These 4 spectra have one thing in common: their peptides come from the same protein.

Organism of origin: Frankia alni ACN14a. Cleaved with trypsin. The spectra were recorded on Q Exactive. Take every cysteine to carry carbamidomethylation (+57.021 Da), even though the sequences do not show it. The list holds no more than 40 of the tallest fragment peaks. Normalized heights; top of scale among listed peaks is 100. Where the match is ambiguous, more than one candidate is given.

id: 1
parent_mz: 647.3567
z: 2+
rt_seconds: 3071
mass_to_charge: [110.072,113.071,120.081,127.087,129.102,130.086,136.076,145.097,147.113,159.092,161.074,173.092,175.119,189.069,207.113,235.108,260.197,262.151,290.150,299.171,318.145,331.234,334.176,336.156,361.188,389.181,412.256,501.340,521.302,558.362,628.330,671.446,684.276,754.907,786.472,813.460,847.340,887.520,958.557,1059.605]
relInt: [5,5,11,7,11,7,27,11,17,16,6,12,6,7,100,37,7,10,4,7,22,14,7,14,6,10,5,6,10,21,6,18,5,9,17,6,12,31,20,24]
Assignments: 207.113 -> a2 | 235.108 -> b2 | 887.520 -> y9 | 1059.605 -> y11 | 318.145 -> b3-H2O | 558.362 -> y6 | 958.557 -> y10 | 671.446 -> y7 | 147.113 -> y1 | 786.472 -> y8 | 336.156 -> b3 | 331.234 -> y3 | 173.092 -> internal-TA | 120.081 -> imm F | 129.102 -> y1-H2O | 145.097 -> internal-TA-CO | 521.302 -> y11-H2O^2 | 389.181 -> b4-H2O | 130.086 -> y1-NH3 | 299.171 -> internal-GGIA | 260.197 -> y2 | 501.340 -> y5
Call: SFTATDLGGIAIK
Match probability: 0.99

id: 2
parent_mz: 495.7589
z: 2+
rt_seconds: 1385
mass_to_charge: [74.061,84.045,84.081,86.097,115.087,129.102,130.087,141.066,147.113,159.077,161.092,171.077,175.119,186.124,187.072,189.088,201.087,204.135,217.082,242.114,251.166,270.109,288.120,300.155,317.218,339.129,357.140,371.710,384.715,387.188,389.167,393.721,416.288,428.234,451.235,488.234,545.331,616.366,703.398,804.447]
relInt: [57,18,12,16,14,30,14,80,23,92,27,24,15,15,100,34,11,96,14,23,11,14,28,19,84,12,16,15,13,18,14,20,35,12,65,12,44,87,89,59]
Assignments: 187.072 -> b2 | 204.135 -> y2 | 159.077 -> a2 | 703.398 -> y7 | 616.366 -> y6 | 317.218 -> y3 | 451.235 -> y9-H2O^2 | 804.447 -> y8 | 74.061 -> imm T | 545.331 -> y5 | 416.288 -> y4 | 189.088 -> internal-TS | 129.102 -> y1-H2O | 288.120 -> b3 | 161.092 -> internal-TS-CO | 171.077 -> internal-TS-H2O | 147.113 -> y1 | 393.721 -> y8-H2O^2 | 300.155 -> internal-AEV | 84.045 -> imm E-H2O | 387.188 -> internal-SAEV | 86.097 -> imm L/I | 357.140 -> b4-H2O | 186.124 -> y2-H2O | 389.167 -> internal-TSAE | 270.109 -> b3-H2O | 130.087 -> y1-NH3 | 217.082 -> internal-DT | 84.081 -> imm K-NH3 | 201.087 -> internal-AE
Call: ADTSAEVLGK
Match probability: 0.99

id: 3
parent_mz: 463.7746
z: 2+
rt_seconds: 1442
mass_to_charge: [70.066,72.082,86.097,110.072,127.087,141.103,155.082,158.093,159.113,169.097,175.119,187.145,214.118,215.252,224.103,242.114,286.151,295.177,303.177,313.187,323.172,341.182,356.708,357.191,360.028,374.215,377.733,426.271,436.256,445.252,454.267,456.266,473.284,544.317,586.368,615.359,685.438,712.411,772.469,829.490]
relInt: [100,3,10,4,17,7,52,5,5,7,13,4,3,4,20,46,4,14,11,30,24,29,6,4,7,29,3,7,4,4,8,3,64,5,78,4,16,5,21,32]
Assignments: 70.066 -> imm P | 586.368 -> y6 | 473.284 -> y5 | 155.082 -> b2 | 242.114 -> b3 | 829.490 -> y9 | 313.187 -> a4 | 341.182 -> b4 | 374.215 -> y4 | 323.172 -> b4-H2O | 772.469 -> y8 | 224.103 -> b3-H2O | 127.087 -> a2 | 685.438 -> y7 | 175.119 -> y1 | 303.177 -> y3 | 86.097 -> imm L/I | 454.267 -> b5 | 426.271 -> a5 | 158.093 -> y1-NH3 | 286.151 -> y3-NH3 | 436.256 -> b5-H2O | 357.191 -> y4-NH3 | 214.118 -> a3 | 377.733 -> y8-H2O^2 | 72.082 -> imm V
Call: PGSVIVAGAR
Match probability: 0.99

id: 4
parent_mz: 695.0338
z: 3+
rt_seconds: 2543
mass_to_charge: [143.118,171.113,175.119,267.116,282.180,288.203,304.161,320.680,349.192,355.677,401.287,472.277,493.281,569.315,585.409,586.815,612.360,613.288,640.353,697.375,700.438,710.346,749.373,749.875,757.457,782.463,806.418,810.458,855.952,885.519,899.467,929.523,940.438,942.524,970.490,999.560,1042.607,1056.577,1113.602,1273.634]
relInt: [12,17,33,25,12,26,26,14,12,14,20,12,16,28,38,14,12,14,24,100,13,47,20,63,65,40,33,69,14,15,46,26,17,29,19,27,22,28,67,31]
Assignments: 697.375 -> b9 | 810.458 -> b10 | 1113.602 -> y12 | 757.457 -> y7 | 782.463 -> a10 | 585.409 -> y5 | 175.119 -> y1 | 1273.634 -> y13 | 1056.577 -> y11 | 569.315 -> b7 | 999.560 -> y10 | 288.203 -> y2 | 640.353 -> b8 | 749.373 -> y16-NH3^2 | 401.287 -> y3 | 970.490 -> b11 | 171.113 -> internal-GI | 885.519 -> y8 | 320.680 -> b8^2 | 700.438 -> y6 | 143.118 -> internal-GI-CO | 612.360 -> a8 | 349.192 -> b9^2
Call: RGGGIGAAGLCGGGGQGDALILR
Match probability: 0.99

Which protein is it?
Probable acetyl-CoA acetyltransferase (atoB, Q0RDD4).

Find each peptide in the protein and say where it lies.
PGSVIVAGAR (2-11), SFTATDLGGIAIK (23-35), ADTSAEVLGK (222-231), RGGGIGAAGLCGGGGQGDALILR (369-391).

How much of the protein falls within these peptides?
Of the 395 residues in the protein, the peptides cover 56, or 14%.